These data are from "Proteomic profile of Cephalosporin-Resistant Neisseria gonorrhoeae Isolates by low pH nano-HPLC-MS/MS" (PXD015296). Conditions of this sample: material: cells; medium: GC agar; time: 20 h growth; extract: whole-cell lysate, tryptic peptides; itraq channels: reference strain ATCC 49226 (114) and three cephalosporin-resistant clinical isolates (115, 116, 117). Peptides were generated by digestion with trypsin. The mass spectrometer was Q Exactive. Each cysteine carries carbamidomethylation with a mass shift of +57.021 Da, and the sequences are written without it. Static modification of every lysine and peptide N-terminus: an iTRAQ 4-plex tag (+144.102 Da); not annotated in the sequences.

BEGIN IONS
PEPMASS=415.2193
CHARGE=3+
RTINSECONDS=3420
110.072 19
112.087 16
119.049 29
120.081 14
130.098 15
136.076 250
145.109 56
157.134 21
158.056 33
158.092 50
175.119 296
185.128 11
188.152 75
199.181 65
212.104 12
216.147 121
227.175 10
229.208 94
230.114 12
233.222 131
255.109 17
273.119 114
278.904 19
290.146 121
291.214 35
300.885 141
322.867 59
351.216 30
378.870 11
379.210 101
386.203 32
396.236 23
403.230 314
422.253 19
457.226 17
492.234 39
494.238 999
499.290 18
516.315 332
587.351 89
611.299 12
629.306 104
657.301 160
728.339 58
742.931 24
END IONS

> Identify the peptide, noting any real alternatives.
* AYDYALIDR	0.99

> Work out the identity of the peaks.
| m/z | ion |
|---|---|
| 175.119 | y1 |
| 290.146 | y2 |
| 403.230 | y3 |
| 516.315 | y4 |
| 587.351 | y5 |
| 216.147 | b1 |
| 379.210 | b2 |
| 494.238 | b3 |
| 657.301 | b4 |
| 728.339 | b5 |
| 158.092 | y1-17 |
| 273.119 | y2-17 |
| 386.203 | y3-17 |
| 499.290 | y4-17 |
| 188.152 | a1 |
| 351.216 | a2 |
| 629.306 | a4 |
| 157.134 | int(AL-28) |
| 185.128 | int(AL) |
| 199.181 | int(LI-28) |
| 227.175 | int(LI) |
| 112.087 | immonium R-17 |
| 136.076 | immonium Y |
| 145.109 | tag ion |